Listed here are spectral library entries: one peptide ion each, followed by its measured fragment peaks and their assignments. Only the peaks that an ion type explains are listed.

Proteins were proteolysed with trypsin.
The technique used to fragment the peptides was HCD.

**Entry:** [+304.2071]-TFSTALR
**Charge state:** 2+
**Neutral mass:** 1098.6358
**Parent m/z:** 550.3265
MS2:
112.087|9 (imm. R-NH3)
120.081|11 (imm. F)
158.093|18 (y1-NH3)
175.119|100 (y1)
271.177|15 (y2-NH3)
288.203|7 (y2)
305.215|13 (whole tag)
342.214|6 (y3-NH3)
359.240|7 (y3)
406.262|15 (b1)
442.275|5 (y4-H2O)
460.288|6 (y4)
541.320|6 (precursor-H2O++)
547.321|6 (y5)
553.332|10 (b2)
622.352|8 (b3-H2O)
640.363|14 (b3)
694.389|11 (y6)
723.400|18 (b4-H2O)
741.411|25 (b4)
784.455|7 (a5)
794.438|9 (b5-H2O)
812.448|29 (b5)
END
Assignment confidence: 99%

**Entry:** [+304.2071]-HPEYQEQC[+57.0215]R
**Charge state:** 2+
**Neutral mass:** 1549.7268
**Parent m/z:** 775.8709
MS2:
101.071|2 (imm. Q)
110.072|6 (imm. H)
112.087|6 (imm. R-NH3)
136.076|3 (imm. Y)
158.093|5 (y1-NH3)
175.119|16 (y1)
227.103|7 (int. PE)
292.128|3 (int. YQ)
305.215|16 (whole tag)
318.123|5 (y2-NH3)
335.150|3 (y2)
390.166|4 (int. PEY)
414.279|50 (a1)
416.220|2 (b4++)
421.174|3 (int. EYQ)
442.274|59 (b1)
446.181|3 (y3-NH3)
463.208|15 (y3)
518.226|6 (int. PEYQ)
544.771|3 (b6++)
592.252|3 (y4)
647.268|7 (int. PEYQE)
668.369|6 (b3)
720.308|4 (y5)
831.431|3 (b4)
866.347|3 (y6-NH3)
883.373|21 (y6)
1012.416|5 (y7)
1088.535|2 (b6)
1091.457|2 (y8-H2O)
1092.441|12 (y8-NH3)
1109.469|100 (y8)
END
Assignment confidence: 99%

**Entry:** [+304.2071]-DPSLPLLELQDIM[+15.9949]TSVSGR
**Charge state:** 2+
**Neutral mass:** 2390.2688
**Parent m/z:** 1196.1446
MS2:
175.119|3 (y1)
211.144|2 (int. LP)
232.140|2 (y2)
302.146|2 (y3-NH3)
305.215|4 (whole tag)
319.173|3 (y3)
418.242|2 (y4)
420.241|100 (b1)
453.271|3 (int. PLLE)
505.273|7 (y5)
517.293|2 (b2)
576.332|2 (a3)
586.316|3 (b3-H2O)
589.295|2 (y6-NH3)
604.327|17 (b3)
606.321|4 (y6)
689.358|4 (y7-CH4SO)
689.416|13 (a4)
699.401|4 (b4-H2O)
717.411|27 (b4)
802.442|15 (y8-CH4SO)
866.441|6 (y8)
917.469|3 (y9-CH4SO)
927.547|5 (b6)
1040.631|4 (b7)
1045.529|2 (y10-CH4SO)
1158.611|5 (y11-CH4SO)
1164.143|5 (precursor-CH4SO++)
1169.681|3 (b8)
1282.758|2 (b9)
1283.760|2 (b9 isotope)
1287.657|4 (y12-CH4SO)
1288.658|4 (y12-CH4SO isotope)
1351.656|2 (y12)
1400.740|2 (y13-CH4SO)
1401.738|3 (y13-CH4SO isotope)
1525.848|3 (b11)
1526.854|3 (b11 isotope)
1610.877|14 (y15-CH4SO)
1674.878|3 (y15)
1908.046|12 (y18-CH4SO)
1972.042|2 (y18)
END
Assignment confidence: 99%

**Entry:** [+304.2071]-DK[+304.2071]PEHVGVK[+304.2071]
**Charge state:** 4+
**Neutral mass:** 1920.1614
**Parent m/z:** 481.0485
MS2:
110.072|100 (imm. H)
157.097|2 (int. VG)
209.140|4 (int. HV-CO)
227.103|2 (int. PE)
237.135|2 (int. HV)
249.099|2 (int. EH-H2O)
267.109|2 (int. EH)
305.215|11 (whole tag)
364.162|2 (int. PEH)
405.904|16 (b5+++)
420.242|14 (b1)
426.776|38 (b2++)
451.320|38 (y1)
457.934|2 (b7+++)
475.302|3 (b3++)
530.362|3 (int. K[+304.2071]P)
539.824|98 (b4++)
550.389|10 (y2)
607.410|55 (y3)
608.353|19 (b5++)
659.405|2 (int. K[+304.2071]PE)
686.399|2 (b7++)
706.479|11 (y4)
END
Assignment confidence: 99%

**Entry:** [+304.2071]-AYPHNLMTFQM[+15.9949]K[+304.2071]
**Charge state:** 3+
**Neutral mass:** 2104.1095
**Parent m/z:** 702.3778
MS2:
110.072|16 (imm. H)
120.081|4 (imm. F)
136.076|4 (imm. Y)
200.140|5 (int. NL-CO)
207.124|4 (int. PH-CO)
228.135|4 (int. NL)
235.119|6 (int. PH)
252.109|3 (int. HN)
276.135|2 (int. FQ)
305.215|8 (whole tag)
348.257|4 (a1)
349.162|6 (int. PHN)
376.252|20 (b1)
387.217|49 (b4++)
435.233|2 (b5-H2O++)
444.239|100 (b5++)
451.320|25 (y1)
462.246|3 (int. PHNL)
500.781|36 (b6++)
511.321|6 (a2)
534.358|19 (y2-CH4SO)
539.315|75 (b2)
566.302|5 (b7++)
598.356|9 (y2)
607.820|14 (b8-H2O++)
616.825|2 (b8++)
636.368|8 (b3)
662.417|10 (y3-CH4SO)
709.389|3 (y3-NH3)
726.415|5 (y3)
745.433|4 (a4)
773.427|8 (b4)
809.484|11 (y4-CH4SO)
873.483|4 (y4)
887.470|4 (b5)
910.533|11 (y5-CH4SO)
974.533|4 (y5)
1000.555|2 (b6)
1041.573|7 (y6-CH4SO)
1105.572|2 (y6)
1154.659|2 (y7-CH4SO)
END
Assignment confidence: 99%

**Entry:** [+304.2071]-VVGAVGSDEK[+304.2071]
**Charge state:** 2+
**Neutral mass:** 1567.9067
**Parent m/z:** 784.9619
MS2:
305.214|38 (whole tag)
376.288|42 (a1)
404.283|100 (b1)
451.320|37 (y1)
475.357|5 (a2)
503.352|40 (b2)
560.373|24 (b3)
562.352|6 (y2-H2O)
580.363|38 (y2)
603.415|11 (a4)
631.410|45 (b4)
695.390|10 (y3)
702.484|6 (a5)
730.479|31 (b5)
775.958|5 (precursor-H2O++)
782.424|11 (y4)
787.500|9 (b6)
821.433|3 (y5-H2O)
839.443|46 (y5)
874.532|5 (b7)
938.512|18 (y6)
989.559|20 (b8)
1009.548|9 (y7)
1048.559|2 (y8-H2O)
1066.571|29 (y8)
1118.603|8 (b9)
1165.640|29 (y9)
END
Assignment confidence: 99%